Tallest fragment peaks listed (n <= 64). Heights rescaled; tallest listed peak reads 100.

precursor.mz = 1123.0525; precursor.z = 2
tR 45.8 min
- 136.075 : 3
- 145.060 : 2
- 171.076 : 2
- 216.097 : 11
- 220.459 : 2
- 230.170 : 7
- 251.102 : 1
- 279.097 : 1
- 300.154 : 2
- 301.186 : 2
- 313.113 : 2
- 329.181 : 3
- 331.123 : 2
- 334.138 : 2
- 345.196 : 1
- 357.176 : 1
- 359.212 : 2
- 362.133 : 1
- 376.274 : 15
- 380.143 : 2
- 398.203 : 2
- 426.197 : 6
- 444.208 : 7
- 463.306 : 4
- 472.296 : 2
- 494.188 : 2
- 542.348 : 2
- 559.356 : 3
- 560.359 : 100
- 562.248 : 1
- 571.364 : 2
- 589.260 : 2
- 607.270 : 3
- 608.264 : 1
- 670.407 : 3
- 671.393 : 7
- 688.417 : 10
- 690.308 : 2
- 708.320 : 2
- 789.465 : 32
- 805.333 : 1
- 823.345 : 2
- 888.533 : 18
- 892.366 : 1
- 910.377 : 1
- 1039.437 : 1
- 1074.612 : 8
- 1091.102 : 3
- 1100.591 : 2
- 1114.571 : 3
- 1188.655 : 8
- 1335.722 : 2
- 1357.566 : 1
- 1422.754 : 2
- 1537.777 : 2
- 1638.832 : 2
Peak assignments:
mz,ion
376.274,y1
463.306,y2
560.359,y3
688.417,y4
789.465,y5
888.533,y6
1074.612,y7
1188.655,y8
1335.722,y9
1422.754,y10
1537.777,y11
1638.832,y12
145.060,b2
216.097,b3
329.181,b4
444.208,b5
607.270,b6
708.320,b7
823.345,b8
910.377,b9
1357.566,b12
542.348,y3-H2O
670.407,y4-H2O
671.393,y4-NH3
426.197,b5-H2O
589.260,b6-H2O
690.308,b7-H2O
805.333,b8-H2O
892.366,b9-H2O
1039.437,b10-H2O
301.186,a4
251.102,internal DY-CO
279.097,internal DY
300.154,internal ALD
357.176,internal GALD
362.133,internal DYT-H2O
380.143,internal DYT
136.075,imm. Y
230.170,tag ion
Shortlist:
1. SGALDYTDSFNWVTQPSK[+229.1629] (99%)
Modifications: a TMT 6/10/11-plex tag on K18 | Error: +0.1 ppm | Backbone bonds with an ion: 16 of 17 | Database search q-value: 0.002 | Protein match: DUF3089 domain-containing protein (E8L03_10745, A0ABX6NFK3) | Location: 3-20 | Taxon: Oceanidesulfovibrio marinus | Observed mass: 2244.090 Da | Order not shown by the fragments: S1-G2

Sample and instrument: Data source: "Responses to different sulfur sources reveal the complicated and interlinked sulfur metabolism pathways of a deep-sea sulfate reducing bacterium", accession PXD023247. The origin of the sample is Oceanidesulfovibrio marinus. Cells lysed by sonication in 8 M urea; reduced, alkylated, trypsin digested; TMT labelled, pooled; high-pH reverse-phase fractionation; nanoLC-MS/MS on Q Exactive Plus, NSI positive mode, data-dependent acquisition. Sample conditions: run type: fraction series; strain: CS1; material: cells. The peptides result from digestion with trypsin. Run on Q Exactive Plus, fragmented with HCD.